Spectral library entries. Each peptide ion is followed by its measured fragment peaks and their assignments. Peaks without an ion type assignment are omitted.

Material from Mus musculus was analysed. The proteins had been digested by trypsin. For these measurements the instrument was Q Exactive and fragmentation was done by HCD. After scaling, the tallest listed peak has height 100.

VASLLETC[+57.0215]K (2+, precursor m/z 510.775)
    72.082=100 (imm. V)
    74.061=4 (imm. T)
    84.045=5 (imm. E-18)
    84.082=19 (imm. K-17)
    86.097=63 (imm. L/I)
    102.056=7 (imm. E)
    129.103=20 (y1-18)
    143.118=27 (a2)
    147.113=6 (y1)
    171.113=19 (b2)
    240.135=4 (b3-18)
    258.145=7 (b3)
    307.142=5 (y2)
    408.193=6 (y3)
    650.318=16 (y5)
    850.434=6 (y7)
    921.463=13 (y8)
Estimated confidence: firm, 99%

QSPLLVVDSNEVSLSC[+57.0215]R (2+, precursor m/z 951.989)
    183.150=11 (internal-PL-28)
    185.092=3 (internal-SP)
    188.103=2 (a2)
    198.088=4 (b2-18)
    199.071=2 (b2-17)
    211.144=19 (internal-PL)
    216.098=3 (b2)
    295.142=2 (b3-18)
    296.124=15 (b3-17)
    298.178=4 (internal-SPL)
    313.152=3 (b3)
    324.229=21 (internal-PLL)
    335.150=2 (y2)
    408.225=8 (b4-18)
    409.210=24 (b4-17)
    411.262=3 (internal-SPLL)
    422.184=14 (y3)
    423.299=13 (internal-PLLV)
    426.236=4 (b4)
    511.325=3 (a5)
    521.309=5 (b5-18)
    522.295=16 (b5-17)
    522.365=3 (internal-PLLVV)
    535.266=3 (y4)
    539.320=13 (b5)
    620.378=8 (b6-18)
    621.363=9 (b6-17)
    622.295=17 (y5)
    637.392=3 (internal-PLLVVD)
    638.387=10 (b6)
    721.365=14 (y6)
    844.440=12 (y15(2+))
    942.980=28 (p-18(2+))
    943.468=15 (p-17(2+))
    964.451=9 (y8)
    1051.486=39 (y9)
    1166.513=58 (y10)
    1247.585=4 (y11-18)
    1265.584=100 (y11)
    1364.653=63 (y12)
    1477.733=23 (y13)
    1687.856=17 (y15)
Estimated confidence: firm, 99%